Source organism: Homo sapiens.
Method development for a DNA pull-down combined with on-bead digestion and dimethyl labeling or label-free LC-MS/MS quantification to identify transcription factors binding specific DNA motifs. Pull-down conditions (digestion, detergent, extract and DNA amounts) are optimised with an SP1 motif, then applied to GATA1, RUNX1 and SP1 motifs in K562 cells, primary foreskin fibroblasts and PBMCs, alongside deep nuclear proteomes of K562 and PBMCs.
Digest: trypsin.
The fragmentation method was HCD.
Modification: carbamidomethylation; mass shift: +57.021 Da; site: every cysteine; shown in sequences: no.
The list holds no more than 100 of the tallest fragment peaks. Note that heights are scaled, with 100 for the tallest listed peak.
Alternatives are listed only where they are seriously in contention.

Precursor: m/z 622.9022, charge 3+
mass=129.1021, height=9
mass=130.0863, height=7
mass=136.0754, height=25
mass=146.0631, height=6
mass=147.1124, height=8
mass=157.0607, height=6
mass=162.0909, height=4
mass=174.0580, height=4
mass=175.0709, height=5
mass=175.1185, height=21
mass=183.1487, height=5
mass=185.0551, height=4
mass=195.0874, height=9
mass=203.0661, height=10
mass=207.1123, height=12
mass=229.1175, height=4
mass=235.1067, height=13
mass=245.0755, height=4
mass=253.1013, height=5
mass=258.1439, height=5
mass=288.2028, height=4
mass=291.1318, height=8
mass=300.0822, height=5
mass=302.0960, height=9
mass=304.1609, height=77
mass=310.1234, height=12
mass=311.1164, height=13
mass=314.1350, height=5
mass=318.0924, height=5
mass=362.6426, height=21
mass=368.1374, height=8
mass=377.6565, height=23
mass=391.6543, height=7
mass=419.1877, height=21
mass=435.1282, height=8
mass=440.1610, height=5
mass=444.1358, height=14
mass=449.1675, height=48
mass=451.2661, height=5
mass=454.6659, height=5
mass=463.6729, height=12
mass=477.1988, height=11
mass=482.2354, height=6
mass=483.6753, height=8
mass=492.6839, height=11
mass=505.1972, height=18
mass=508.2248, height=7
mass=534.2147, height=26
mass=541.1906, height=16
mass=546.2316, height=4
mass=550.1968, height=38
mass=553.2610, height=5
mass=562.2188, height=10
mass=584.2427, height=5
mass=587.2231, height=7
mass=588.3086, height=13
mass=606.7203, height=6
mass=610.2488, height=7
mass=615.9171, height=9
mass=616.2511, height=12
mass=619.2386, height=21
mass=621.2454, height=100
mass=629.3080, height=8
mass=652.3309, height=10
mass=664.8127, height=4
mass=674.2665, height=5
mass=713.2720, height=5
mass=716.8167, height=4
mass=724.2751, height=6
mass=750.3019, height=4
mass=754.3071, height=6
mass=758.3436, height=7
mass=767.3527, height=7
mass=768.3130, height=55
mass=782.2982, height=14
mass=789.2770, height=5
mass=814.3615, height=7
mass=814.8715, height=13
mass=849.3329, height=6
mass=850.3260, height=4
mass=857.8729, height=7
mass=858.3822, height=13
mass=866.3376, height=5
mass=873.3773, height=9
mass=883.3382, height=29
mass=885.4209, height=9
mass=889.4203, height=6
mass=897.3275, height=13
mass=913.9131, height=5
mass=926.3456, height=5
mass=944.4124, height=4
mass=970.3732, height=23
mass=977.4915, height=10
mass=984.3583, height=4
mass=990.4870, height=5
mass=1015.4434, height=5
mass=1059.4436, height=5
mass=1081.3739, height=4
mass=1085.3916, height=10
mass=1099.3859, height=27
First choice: [Acetyl]-MHGHGGYDSDFSDDER 0.99
Calculated mass: 1865.6911 Da
Precursor error: -3.4 ppm
Bonds covered: 15 of 15
Organism: Homo sapiens
Measured neutral mass: 1865.685 Da
Ion assignments: y5 at 621.2454, y2 at 304.1609, y6 at 768.3130, b8^2 at 449.1675, b10^2 at 550.1968, y7 at 883.3382, b10 at 1099.3859, y4 at 534.2147, imm(Y) at 136.0754, y8 at 970.3732, y1 at 175.1185, y3 at 419.1877, b6 at 619.2386, b4 at 505.1972, b10-H2O^2 at 541.1906, b7 at 782.2982, b2 at 311.1164, int. FS at 235.1067, b8 at 897.3275, int. FS-CO at 207.1123, b6^2 at 310.1234, b9^2 at 492.6839, a4 at 477.1988, y9 at 1085.3916, int. DS at 203.0661, b5 at 562.2188, int. HG at 195.0874, b3 at 368.1374, b9-H2O^2 at 483.6753, b7^2 at 391.6543, a7 at 754.3071, a1 at 146.0631, int. DS-CO at 175.0709, int. DSD at 318.0924, b4^2 at 253.1013, int. DSD-H2O at 300.0822, b8-H2O^2 at 440.1610, int. DE at 245.0755, int. DS-H2O at 185.0551, b1 at 174.0580, b9 at 984.3583, b10-H2O at 1081.3739